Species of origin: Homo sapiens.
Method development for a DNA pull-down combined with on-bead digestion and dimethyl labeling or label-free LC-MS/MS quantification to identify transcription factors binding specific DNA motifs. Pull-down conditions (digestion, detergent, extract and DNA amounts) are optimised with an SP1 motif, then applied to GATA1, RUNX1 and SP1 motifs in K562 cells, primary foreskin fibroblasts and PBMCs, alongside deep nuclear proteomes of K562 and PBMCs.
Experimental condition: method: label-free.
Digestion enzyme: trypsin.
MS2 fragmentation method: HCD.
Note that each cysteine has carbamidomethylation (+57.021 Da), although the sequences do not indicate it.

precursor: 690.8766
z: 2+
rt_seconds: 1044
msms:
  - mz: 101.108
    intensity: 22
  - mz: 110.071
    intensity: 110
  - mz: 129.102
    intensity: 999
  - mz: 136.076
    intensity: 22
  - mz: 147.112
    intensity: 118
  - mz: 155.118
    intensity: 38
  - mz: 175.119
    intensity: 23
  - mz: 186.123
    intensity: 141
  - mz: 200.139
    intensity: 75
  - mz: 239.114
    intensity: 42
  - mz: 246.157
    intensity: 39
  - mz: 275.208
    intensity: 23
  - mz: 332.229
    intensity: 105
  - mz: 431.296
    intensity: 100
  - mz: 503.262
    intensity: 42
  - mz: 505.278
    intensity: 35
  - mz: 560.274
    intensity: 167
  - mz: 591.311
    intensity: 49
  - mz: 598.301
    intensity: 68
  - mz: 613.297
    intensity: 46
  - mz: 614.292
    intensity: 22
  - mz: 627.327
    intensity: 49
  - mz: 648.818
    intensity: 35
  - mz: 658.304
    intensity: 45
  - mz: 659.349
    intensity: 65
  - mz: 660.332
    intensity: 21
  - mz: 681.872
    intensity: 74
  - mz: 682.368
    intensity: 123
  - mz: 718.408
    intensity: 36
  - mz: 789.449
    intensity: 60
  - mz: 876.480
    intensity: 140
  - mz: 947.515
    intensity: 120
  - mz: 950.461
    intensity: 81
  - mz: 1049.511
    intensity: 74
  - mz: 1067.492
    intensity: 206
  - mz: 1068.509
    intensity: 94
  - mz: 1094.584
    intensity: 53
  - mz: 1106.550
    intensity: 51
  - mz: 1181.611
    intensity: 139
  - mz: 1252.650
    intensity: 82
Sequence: KASFASASAEVGKK
Assignment confidence: 99%
Chemical formula: C60H101N17O20 | Theoretical neutral mass: 1379.7409 Da | Precursor error: -1.6 ppm | Share of listed intensity explained: 70% | Backbone bonds with an ion: 11 of 13 | Measured neutral mass: 1379.739 Da | Order taken from the database: S8-E10
Fragment annotation: 101.108 a1 | 129.102 y1-H2O | 147.112 y1 | 186.123 int(GK) | 200.139 b2 | 275.208 y2 | 332.229 y3 | 431.296 y4 | 505.278 b5 | 591.311 y12^2+ | 681.872 precursor-H2O^2+ | 682.368 precursor-NH3^2+ | 718.408 y7 | 789.449 y8 | 876.480 y9 | 947.515 y10 | 950.461 b10 | 1049.511 b11 | 1094.584 y11 | 1106.550 b12 | 1181.611 y12 | 1252.650 y13